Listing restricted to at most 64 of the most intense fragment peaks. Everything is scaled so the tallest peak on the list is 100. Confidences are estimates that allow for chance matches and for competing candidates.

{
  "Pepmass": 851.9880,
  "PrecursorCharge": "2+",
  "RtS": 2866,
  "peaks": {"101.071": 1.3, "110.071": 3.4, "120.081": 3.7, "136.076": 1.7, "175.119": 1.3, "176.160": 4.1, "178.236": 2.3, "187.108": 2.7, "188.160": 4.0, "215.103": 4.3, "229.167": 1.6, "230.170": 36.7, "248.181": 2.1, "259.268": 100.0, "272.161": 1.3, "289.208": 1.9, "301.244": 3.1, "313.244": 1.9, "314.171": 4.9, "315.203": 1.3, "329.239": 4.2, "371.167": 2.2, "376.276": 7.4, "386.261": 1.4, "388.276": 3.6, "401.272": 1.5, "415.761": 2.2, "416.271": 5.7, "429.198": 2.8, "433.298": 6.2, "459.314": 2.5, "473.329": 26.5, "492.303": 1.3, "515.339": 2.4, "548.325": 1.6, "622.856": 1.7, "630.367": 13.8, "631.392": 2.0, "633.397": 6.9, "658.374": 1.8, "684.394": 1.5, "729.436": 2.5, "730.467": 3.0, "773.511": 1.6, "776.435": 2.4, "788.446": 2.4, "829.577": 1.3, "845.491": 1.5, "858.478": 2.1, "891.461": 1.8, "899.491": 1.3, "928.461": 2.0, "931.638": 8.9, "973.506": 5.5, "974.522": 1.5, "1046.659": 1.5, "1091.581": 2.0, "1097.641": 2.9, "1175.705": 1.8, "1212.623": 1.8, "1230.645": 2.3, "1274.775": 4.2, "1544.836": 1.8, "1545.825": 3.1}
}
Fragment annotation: 230.170 -> tag ion, 376.276 -> y1, 473.329 -> y2, 729.436 -> b5, 845.491 -> y6, 858.478 -> b6, 1212.623 -> b10-H2O, 1230.645 -> b10
Putative peptide: [TMT6plex]-GQ[Deamidated]VLTEGSIDPK[TMT6plex] - doubtful, 25%
Observed mass: 1701.961 Da

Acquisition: The sample was sourced from Bacillus subtilis PY79. Proteins were subjected to digestion with trypsin. Measured on Orbitrap Fusion.